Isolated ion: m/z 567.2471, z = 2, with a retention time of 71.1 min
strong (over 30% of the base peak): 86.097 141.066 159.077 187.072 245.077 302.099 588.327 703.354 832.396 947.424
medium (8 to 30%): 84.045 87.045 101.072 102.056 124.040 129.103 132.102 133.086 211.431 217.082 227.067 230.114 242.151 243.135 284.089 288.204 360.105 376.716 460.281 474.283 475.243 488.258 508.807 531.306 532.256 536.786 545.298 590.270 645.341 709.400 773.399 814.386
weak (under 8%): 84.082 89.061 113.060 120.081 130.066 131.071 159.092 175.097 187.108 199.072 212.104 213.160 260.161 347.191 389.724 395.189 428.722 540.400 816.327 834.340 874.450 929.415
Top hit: GEDEDGGWRL, 99%
Molecular formula: C47H68N14O19
Calculated monoisotopic mass: 1132.4785 Da
Error: +1.0 ppm
Matched intensity: 63%
Protein match: GRB10-interacting GYF protein 2 (GIGYF2, Q6Y7W6)
Residues: 213-222
Organism: Homo sapiens
Order not fixed by the main ion series: G1-E2
Peaks accounted for: 84.045 [E-H2O immonium], 86.097 [L/I immonium], 102.056 [E immonium], 132.102 [y1+], 159.077 [a2+], 159.092 [W immonium], 187.072 [b2+], 217.082 [internal-ED-CO], 227.067 [internal-ED-H2O], 245.077 [internal-ED], 284.089 [b3-H2O+], 288.204 [y2+], 302.099 [b3+], 360.105 [internal-DED], 474.283 [y3+], 531.306 [y4+], 588.327 [y5+], 703.354 [y6+], 814.386 [y7-H2O+], 832.396 [y7+], 929.415 [y8-H2O+], 947.424 [y8+]

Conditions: The origin of the sample is Homo sapiens. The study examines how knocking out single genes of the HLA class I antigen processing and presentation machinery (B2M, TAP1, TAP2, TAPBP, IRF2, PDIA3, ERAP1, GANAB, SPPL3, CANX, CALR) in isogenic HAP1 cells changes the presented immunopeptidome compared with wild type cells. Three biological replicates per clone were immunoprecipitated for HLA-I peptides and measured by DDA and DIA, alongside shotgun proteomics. Experimental condition: strain: HAP1; material: cultured cells; extract: HLA class I immunopeptides (W6/32 immunoprecipitation). The workflow contained no protease digestion step. Peptides were fragmented with HCD and the spectra were recorded on Q Exactive HF.